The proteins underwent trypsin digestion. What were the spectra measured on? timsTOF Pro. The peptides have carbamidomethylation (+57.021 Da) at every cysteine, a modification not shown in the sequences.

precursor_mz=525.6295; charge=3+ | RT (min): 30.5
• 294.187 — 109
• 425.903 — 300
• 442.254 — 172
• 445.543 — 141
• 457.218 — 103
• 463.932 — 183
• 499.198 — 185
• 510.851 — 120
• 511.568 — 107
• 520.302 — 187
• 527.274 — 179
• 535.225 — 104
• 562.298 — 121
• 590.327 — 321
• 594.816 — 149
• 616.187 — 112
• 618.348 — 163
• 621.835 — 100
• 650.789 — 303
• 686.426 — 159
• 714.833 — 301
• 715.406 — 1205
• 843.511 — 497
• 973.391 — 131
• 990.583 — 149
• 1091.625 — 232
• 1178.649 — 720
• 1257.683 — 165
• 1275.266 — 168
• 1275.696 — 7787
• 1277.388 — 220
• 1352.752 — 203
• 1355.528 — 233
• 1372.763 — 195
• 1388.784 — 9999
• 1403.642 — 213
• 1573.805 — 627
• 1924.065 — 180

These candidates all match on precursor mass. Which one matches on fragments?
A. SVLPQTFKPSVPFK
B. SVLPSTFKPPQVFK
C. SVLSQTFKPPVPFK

Answer: B, SVLPSTFKPPQVFK.

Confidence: confident
Peak labels: 294.187 -> y2 | 715.406 -> y6 | 843.511 -> y7 | 990.583 -> y8 | 1091.625 -> y9 | 1178.649 -> y10 | 1275.696 -> y11 | 1388.784 -> y12 | 1257.683 -> y11-H2O